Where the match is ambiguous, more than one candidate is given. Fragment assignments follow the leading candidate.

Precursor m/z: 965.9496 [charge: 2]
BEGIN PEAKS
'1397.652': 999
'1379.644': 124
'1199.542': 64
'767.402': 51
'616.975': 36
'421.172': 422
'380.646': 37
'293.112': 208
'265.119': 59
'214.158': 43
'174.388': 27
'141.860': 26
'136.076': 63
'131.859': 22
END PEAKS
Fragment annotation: 767.402 (y7+), 1199.542 (y11+), 1397.652 (y13+), 293.112 (b2+), 421.172 (b3+), 1379.644 (y13-H2O+), 265.119 (a2+), 136.076 (Y immonium)
Peptide: YEQLPTSESETFATEAK (0.90)
Molecular formula: C84H127N19O33 | Mass error: +0.1 ppm | Explained intensity: 91% | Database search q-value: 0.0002 | Protein: Nesprin-1-like isoform X1 (LOC113497210, A0A7E5VVT2) | Position in protein: 13010-13026 | Species: Trichoplusia ni | Measured neutral mass: 1929.885 Da | Residues the ladder does not order: Y1-E2, P5-T6, S7-E10, T11-K17

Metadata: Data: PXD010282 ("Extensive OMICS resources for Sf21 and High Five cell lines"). Species in the dataset: Spodoptera frugiperda and Trichoplusia ni. Recorded for this sample: strain: High Five; material: cells; extract: tryptic peptides, high pH reversed-phase prefractionated; method: MaxQuant Andromeda peak list, HCD FTMS. Cleavage enzyme: trypsin. Multiply charged fragments may be listed at their singly charged m/z, since the data were charge-deconvoluted.